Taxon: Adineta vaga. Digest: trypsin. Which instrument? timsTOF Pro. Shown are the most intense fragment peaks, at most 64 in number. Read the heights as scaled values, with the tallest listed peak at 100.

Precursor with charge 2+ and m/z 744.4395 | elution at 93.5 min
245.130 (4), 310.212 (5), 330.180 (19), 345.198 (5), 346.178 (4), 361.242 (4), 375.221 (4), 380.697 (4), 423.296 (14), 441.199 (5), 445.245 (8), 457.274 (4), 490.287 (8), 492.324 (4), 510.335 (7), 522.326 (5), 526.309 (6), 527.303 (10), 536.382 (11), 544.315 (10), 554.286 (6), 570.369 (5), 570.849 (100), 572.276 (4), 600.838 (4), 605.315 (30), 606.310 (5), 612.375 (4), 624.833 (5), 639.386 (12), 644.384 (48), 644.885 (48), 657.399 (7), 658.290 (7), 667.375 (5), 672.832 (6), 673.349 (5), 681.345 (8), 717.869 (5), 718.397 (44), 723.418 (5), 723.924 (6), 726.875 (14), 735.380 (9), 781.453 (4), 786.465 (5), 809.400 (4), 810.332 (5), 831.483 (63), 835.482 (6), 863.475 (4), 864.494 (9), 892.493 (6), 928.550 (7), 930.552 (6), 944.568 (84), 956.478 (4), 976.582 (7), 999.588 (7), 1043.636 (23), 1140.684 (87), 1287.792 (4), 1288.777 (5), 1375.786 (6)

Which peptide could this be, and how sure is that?
ISFPVILLDETLK
Probability: 99%

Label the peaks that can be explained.
361.242 -> y3 | 490.287 -> y4 | 605.315 -> y5 | 718.397 -> y6 | 831.483 -> y7 | 944.568 -> y8 | 1043.636 -> y9 | 522.326 -> y9++ | 1140.684 -> y10 | 570.849 -> y10++ | 644.384 -> y11++ | 445.245 -> b4 | 544.315 -> b5 | 657.399 -> b6 | 330.180 -> b3-H2O | 526.309 -> b5-H2O | 639.386 -> b6-H2O | 245.130 -> internal-FP | 310.212 -> internal-PVI | 423.296 -> internal-PVIL | 536.382 -> internal-PVILL | 644.885 -> y11++ iso1

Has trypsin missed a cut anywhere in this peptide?
There are none.

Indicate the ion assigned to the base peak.
Ion y10++ is the peak at m/z 570.849: the last 10 residues (PVILLDETLK), charge 2+.

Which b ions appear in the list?
b4, b5 and b6.

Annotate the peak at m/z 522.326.
mz=522.326; ion=y9++; description=the last 9 residues (VILLDETLK), charge 2+